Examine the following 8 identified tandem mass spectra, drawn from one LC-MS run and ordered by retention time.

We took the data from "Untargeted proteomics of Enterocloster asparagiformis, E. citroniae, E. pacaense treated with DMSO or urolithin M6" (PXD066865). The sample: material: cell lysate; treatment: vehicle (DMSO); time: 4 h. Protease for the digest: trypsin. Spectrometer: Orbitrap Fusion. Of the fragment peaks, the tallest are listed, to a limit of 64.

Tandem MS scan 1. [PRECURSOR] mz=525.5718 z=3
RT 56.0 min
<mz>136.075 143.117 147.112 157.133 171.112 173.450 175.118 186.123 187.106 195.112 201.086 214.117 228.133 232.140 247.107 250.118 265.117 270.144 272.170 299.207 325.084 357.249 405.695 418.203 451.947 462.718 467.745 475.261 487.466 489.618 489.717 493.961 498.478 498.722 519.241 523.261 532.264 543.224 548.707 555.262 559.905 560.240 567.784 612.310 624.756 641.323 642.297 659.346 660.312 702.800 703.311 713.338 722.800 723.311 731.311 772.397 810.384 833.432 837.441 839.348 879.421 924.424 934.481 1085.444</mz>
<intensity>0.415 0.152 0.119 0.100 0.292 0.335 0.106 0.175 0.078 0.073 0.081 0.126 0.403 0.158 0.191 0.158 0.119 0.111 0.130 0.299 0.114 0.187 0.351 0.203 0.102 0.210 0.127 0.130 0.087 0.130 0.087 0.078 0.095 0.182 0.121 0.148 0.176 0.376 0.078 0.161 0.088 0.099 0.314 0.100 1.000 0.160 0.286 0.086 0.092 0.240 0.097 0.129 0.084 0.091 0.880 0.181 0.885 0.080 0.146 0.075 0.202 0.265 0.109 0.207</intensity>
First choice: LGGVYC[+58.0055]NPASHGEGR
Confidence in the match: 90%
Observed mass: 1573.694 Da
Ions assigned: imm(Y) = 136.075 | a2 = 143.117 | b2 = 171.112 | y1 = 175.118 | int. GGV = 214.117 | b3 = 228.133 | y2 = 232.140 | int. YC[+58.0055] = 325.084 | y8^2 = 405.695 | y4 = 418.203 | y9^2 = 462.718 | y10^2 = 543.224 | y5 = 555.262 | y11^2 = 624.756 | y6 = 642.297 | y13^2 = 702.800 | y7 = 713.338 | y14-17^2 = 722.800 | y14^2 = 731.311 | y8 = 810.384 | y9 = 924.424 | y10 = 1085.444

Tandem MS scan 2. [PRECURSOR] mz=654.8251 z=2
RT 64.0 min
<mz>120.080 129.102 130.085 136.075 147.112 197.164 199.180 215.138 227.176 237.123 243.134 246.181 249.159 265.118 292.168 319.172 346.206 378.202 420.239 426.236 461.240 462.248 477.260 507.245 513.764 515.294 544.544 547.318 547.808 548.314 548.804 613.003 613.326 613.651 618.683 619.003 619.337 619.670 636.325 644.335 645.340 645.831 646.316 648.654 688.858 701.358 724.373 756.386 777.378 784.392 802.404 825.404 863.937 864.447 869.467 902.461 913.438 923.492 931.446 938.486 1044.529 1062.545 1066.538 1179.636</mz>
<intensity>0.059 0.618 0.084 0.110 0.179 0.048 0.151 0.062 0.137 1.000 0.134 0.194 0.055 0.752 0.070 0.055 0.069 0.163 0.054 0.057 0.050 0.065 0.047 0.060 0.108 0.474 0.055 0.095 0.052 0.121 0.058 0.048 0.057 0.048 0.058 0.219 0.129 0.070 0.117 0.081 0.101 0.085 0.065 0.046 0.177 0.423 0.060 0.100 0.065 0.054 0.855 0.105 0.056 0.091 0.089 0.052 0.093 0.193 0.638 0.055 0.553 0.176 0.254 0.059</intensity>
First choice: TYLETGEPVGSR
Confidence in the match: 99%
Modified residues: none | Theoretical neutral mass: 1307.6357 Da | Matched intensity: 54% | Observed mass: 1307.636 Da
Ions assigned: imm(Y) = 136.075 | int. LE-28 = 215.138 | a2 = 237.123 | int. LE = 243.134 | b2 = 265.118 | y3 = 319.172 | b3 = 378.202 | b4 = 507.245 | y10-18^2 = 513.764 | y5 = 515.294 | y6 = 644.335 | precursor-17^2 = 646.316 | y7 = 701.358 | y8-18 = 784.392 | y8 = 802.404 | y9-18 = 913.438 | y9 = 931.446 | y10 = 1044.529

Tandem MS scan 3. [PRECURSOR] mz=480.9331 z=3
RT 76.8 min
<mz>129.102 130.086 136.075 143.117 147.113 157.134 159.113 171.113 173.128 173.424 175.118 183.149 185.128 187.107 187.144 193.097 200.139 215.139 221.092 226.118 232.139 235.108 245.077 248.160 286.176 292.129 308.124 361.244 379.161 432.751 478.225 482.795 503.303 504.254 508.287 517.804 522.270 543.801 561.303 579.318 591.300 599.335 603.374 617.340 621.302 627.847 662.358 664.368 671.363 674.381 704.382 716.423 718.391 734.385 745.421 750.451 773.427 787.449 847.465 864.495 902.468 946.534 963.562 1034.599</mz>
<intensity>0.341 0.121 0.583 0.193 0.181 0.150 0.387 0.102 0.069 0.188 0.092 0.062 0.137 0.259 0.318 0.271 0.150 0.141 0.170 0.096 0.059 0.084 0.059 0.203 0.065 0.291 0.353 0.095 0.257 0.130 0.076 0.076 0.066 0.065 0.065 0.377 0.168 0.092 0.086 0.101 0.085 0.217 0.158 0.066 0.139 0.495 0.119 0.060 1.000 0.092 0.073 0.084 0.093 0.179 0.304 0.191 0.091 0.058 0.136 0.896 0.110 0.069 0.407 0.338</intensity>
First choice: VSGYAVNFNKLTK
Confidence in the match: 99%
Modified residues: none | Theoretical neutral mass: 1439.7773 Da | Matched intensity: 73% | Observed mass: 1439.777 Da
Ions assigned: y1-18 = 129.102 | y1-17 = 130.086 | imm(Y) = 136.075 | int. AV-28 = 143.117 | y1 = 147.113 | a2 = 159.113 | int. AV = 171.113 | b2 = 187.107 | int. LT-28 = 187.144 | int. GY-28 = 193.097 | int. LT = 215.139 | int. GY = 221.092 | b3-18 = 226.118 | int. YA = 235.108 | y2 = 248.160 | int. GYA = 292.129 | int. SGY = 308.124 | y3 = 361.244 | int. SGYA = 379.161 | y7^2 = 432.751 | b5 = 478.225 | int. NFNK = 504.254 | y9^2 = 517.804 | y10^2 = 599.335 | y11^2 = 627.847 | y12-18^2 = 662.358 | y12^2 = 671.363 | y6 = 750.451 | y7-17 = 847.465 | y7 = 864.495 | y8-17 = 946.534 | y8 = 963.562 | y9 = 1034.599

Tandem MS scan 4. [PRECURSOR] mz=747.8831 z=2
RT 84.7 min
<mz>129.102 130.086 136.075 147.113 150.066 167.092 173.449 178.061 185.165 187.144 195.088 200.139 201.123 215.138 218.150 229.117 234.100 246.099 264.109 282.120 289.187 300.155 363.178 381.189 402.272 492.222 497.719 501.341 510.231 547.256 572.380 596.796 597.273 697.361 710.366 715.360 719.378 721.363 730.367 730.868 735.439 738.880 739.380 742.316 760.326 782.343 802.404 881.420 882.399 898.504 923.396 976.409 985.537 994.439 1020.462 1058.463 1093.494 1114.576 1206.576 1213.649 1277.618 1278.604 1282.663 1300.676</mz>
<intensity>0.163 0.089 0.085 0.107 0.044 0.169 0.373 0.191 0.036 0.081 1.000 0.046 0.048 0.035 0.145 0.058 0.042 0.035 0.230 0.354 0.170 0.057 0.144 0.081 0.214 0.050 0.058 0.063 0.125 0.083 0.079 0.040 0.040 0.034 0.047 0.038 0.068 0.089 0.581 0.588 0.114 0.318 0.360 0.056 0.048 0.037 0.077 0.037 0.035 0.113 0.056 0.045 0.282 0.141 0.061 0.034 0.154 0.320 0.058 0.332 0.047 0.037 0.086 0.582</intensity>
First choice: GHSVESYYAVLAAK
Confidence in the match: 99%
Modified residues: none | Theoretical neutral mass: 1493.7514 Da | Matched intensity: 72% | Source protein: Transketolase (WMQ36_01990, A0ABV1D3S5) | Taxon: Enterocloster hominis | Observed mass: 1493.752 Da
Ions assigned: y1-18 = 129.102 | y1-17 = 130.086 | imm(Y) = 136.075 | y1 = 147.113 | a2 = 167.092 | b2 = 195.088 | y2-18 = 200.139 | y2-17 = 201.123 | y2 = 218.150 | int. VE = 229.117 | b3-18 = 264.109 | b3 = 282.120 | y3 = 289.187 | b4-18 = 363.178 | b4 = 381.189 | y4 = 402.272 | b5-18 = 492.222 | b9^2 = 497.719 | y5 = 501.341 | b5 = 510.231 | b10^2 = 547.256 | y6 = 572.380 | y13-18^2 = 710.366 | y13^2 = 719.378 | y7 = 735.439 | precursor-18^2 = 738.880 | precursor-17^2 = 739.380 | b7-18 = 742.316 | b7 = 760.326 | y8 = 898.504 | b8 = 923.396 | b9-18 = 976.409 | y9 = 985.537 | b9 = 994.439 | b10 = 1093.494 | y10 = 1114.576 | b11 = 1206.576 | y11 = 1213.649 | b12 = 1277.618 | y12-18 = 1282.663 | y12 = 1300.676

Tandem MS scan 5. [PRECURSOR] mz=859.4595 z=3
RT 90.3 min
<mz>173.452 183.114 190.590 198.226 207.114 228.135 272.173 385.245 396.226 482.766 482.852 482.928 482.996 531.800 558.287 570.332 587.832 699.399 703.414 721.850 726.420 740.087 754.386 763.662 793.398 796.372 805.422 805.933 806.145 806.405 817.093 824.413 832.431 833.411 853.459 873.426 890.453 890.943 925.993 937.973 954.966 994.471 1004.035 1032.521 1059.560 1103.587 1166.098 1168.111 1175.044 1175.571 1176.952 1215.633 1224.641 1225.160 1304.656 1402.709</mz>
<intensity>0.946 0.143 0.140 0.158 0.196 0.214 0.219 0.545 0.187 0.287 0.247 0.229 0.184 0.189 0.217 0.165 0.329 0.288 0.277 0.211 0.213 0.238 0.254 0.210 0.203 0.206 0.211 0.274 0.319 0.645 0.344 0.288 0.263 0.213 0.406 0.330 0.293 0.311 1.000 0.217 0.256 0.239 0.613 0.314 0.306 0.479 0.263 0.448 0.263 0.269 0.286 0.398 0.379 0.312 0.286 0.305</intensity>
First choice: KLEAQGVPTHLVEELNDRETAVK
Confidence in the match: 90%
Modified residues: none | Theoretical neutral mass: 2575.3606 Da | Matched intensity: 32% | Source protein: Phosphoribosylaminoimidazole-succinocarboxamide synthase (purC, C0D115) | Taxon: [Clostridium] asparagiforme | Observed mass: 2575.357 Da
Ions assigned: b5 = 570.332 | b11^2 = 587.832 | y6 = 703.414 | b7 = 726.420 | precursor-18^3 = 853.459 | y16^2 = 925.993 | y18^2 = 1004.035 | y19-17^2 = 1059.560 | y20^2 = 1103.587 | b21^2 = 1166.098 | y21^2 = 1168.111 | b22^2 = 1215.633 | y22^2 = 1224.641 | y12 = 1402.709

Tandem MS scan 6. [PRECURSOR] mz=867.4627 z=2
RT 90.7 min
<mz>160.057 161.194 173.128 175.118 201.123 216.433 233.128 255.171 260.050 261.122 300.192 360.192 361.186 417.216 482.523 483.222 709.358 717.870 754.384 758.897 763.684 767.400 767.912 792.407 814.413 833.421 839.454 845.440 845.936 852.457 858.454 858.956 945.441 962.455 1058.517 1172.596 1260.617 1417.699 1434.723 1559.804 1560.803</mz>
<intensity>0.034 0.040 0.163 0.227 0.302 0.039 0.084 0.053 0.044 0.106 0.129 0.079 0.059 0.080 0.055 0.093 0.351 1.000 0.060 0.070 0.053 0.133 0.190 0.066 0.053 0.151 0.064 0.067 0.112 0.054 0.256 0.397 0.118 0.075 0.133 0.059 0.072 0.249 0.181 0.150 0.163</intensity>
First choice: SLVPYVIEQTSRGER
Confidence in the match: 90%
Modified residues: none | Theoretical neutral mass: 1732.9108 Da | Matched intensity: 79% | Observed mass: 1732.911 Da
Ions assigned: a2 = 173.128 | y1 = 175.118 | b2 = 201.123 | int. PY-28 = 233.128 | int. PY = 261.122 | b3 = 300.192 | int. VPY = 360.192 | y3 = 361.186 | y7^2 = 417.216 | y12-17^2 = 709.358 | y12^2 = 717.870 | y13-17^2 = 758.897 | y13^2 = 767.400 | y7 = 833.421 | precursor-18^2 = 858.454 | precursor-17^2 = 858.956 | y8-17 = 945.441 | y8 = 962.455 | y9-17 = 1058.517 | y12-17 = 1417.699 | y12 = 1434.723 | b14 = 1559.804 | b14 M+1 = 1560.803

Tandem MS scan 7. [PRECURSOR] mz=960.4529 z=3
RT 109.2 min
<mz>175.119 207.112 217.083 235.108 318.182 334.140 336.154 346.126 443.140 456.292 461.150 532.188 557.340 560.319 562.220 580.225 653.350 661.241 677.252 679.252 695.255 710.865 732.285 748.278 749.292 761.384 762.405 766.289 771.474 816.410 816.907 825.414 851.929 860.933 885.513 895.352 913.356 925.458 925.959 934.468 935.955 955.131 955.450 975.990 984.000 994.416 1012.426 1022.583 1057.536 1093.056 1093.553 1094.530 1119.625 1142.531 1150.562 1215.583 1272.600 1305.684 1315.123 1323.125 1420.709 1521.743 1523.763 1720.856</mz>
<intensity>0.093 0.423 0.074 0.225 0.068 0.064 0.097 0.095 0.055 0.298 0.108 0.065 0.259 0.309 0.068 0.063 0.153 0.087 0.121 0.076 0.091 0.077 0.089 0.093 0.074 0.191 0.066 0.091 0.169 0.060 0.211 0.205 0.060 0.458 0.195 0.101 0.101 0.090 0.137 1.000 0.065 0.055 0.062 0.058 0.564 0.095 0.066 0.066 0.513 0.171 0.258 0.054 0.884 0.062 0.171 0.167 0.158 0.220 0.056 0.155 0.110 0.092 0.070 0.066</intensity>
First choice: AYTDEDAFVFAQTDGEPHNTITPIAR
Confidence in the match: 99%
Modified residues: none | Theoretical neutral mass: 2878.3410 Da | Matched intensity: 87% | Source protein: Galactose-1-phosphate uridylyltransferase (galT, A0A3E2VDD0) | Taxon: Enterocloster citroniae | Observed mass: 2878.337 Da
Ions assigned: y1 = 175.119 | a2 = 207.112 | int. TD = 217.083 | b2 = 235.108 | int. AFV = 318.182 | int. DAF = 334.140 | b3 = 336.154 | int. TDE = 346.126 | y4 = 456.292 | int. TDED = 461.150 | y5 = 557.340 | y10^2 = 560.319 | b5-18 = 562.220 | b5 = 580.225 | y12^2 = 653.350 | b6 = 695.255 | y13^2 = 710.865 | b7-18 = 748.278 | y14^2 = 761.384 | b7 = 766.289 | y7 = 771.474 | y15-18^2 = 816.410 | y15-17^2 = 816.907 | y15^2 = 825.414 | y16-18^2 = 851.929 | y16^2 = 860.933 | y8 = 885.513 | b8-18 = 895.352 | b8 = 913.356 | y17-18^2 = 925.458 | y17-17^2 = 925.959 | y17^2 = 934.468 | y18^2 = 984.000 | b9-18 = 994.416 | b9 = 1012.426 | y9 = 1022.583 | y19^2 = 1057.536 | y20^2 = 1093.056 | y20^2 M+1 = 1093.553 | y10 = 1119.625 | y21^2 = 1150.562 | y23^2 = 1272.600 | y12 = 1305.684 | y24^2 = 1323.125 | y13 = 1420.709 | y16 = 1720.856

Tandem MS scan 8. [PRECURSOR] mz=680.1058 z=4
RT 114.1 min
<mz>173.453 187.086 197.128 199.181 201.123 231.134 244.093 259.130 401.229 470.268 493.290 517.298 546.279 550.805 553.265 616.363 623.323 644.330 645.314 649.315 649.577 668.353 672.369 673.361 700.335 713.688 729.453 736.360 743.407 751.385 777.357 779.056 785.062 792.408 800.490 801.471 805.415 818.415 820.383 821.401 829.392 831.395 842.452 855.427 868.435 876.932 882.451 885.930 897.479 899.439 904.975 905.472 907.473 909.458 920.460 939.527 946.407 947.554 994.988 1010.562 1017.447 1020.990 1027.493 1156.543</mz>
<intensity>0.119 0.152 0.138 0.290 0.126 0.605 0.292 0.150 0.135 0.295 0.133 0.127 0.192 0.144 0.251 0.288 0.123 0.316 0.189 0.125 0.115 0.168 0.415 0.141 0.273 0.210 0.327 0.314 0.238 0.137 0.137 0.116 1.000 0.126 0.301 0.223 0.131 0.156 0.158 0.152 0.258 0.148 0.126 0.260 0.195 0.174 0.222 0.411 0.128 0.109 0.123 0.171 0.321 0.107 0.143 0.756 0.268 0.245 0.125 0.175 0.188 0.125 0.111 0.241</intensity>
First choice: GTHIHPGNNVGKGGDDTLFALVDGVVK
Confidence in the match: 90%
Modified residues: none | Theoretical neutral mass: 2716.3933 Da | Matched intensity: 22% | Source protein: Large ribosomal subunit protein bL27 (rpmA, A0A3E2VHM0) | Taxon: Enterocloster citroniae | Observed mass: 2716.394 Da
Ions assigned: y5 = 517.298 | b5 = 546.279 | b17^3 = 553.265 | y6 = 616.363 | y20^3 = 673.361 | y7 = 729.453 | y8 = 800.490 | b17-18^2 = 820.383 | b17^2 = 829.392 | b18-18^2 = 876.932 | b18^2 = 885.930 | y9 = 947.554 | b20^2 = 994.988 | b10 = 1027.493